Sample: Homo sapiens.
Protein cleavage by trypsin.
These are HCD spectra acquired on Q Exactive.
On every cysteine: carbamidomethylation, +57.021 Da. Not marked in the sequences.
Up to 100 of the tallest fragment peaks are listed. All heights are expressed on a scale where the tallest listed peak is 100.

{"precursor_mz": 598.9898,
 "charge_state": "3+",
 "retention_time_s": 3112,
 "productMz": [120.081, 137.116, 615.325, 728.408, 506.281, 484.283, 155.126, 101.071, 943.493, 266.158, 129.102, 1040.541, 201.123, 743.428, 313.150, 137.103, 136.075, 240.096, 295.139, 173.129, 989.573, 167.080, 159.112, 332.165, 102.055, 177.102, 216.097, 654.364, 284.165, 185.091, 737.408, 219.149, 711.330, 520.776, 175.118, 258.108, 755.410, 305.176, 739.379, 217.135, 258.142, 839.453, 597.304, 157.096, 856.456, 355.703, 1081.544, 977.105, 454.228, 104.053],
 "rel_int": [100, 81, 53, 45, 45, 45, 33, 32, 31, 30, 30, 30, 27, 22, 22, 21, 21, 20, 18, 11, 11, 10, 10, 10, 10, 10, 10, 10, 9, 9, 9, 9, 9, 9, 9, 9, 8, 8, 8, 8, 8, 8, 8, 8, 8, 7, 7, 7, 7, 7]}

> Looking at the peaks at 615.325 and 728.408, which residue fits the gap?
A residue mass of 113.084, that of leucine or isoleucine (L/I), matches the observed gap of 113.083.

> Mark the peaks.
* 155.126 = y_1
* 284.165 = y_2
* 484.283 = y_4
* 615.325 = y_5
* 728.408 = y_6
* 856.456 = y_7
* 943.493 = y_8
* 1040.541 = y_9
* 520.776 = y_9(2+)
* 654.364 = b_5
* 755.410 = b_6
* 137.116 = y_1-18
* 266.158 = y_2-18
* 597.304 = y_5-18
* 355.703 = y_6-18(2+)
* 839.453 = y_7-17
* 737.408 = b_6-18
* 157.096 = PS-28 internal
* 167.080 = PS-18 internal
* 173.129 = SL-28 internal
* 185.091 = PS internal
* 201.123 = SL internal
* 216.097 = SQ internal
* 240.096 = EQ-18 internal
* 258.108 = EQ internal
* 295.139 = PSQ-18 internal
* 313.150 = PSQ internal
* 101.071 = Q immonium
* 102.055 = E immonium
* 104.053 = M immonium
* 120.081 = F immonium

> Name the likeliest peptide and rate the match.
FK[+8.0142]EQLTPSQIMSLEK[+8.0142] (confidence 90%)

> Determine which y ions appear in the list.
y1, y2, y4, y5, y6, y7, y8 and y9.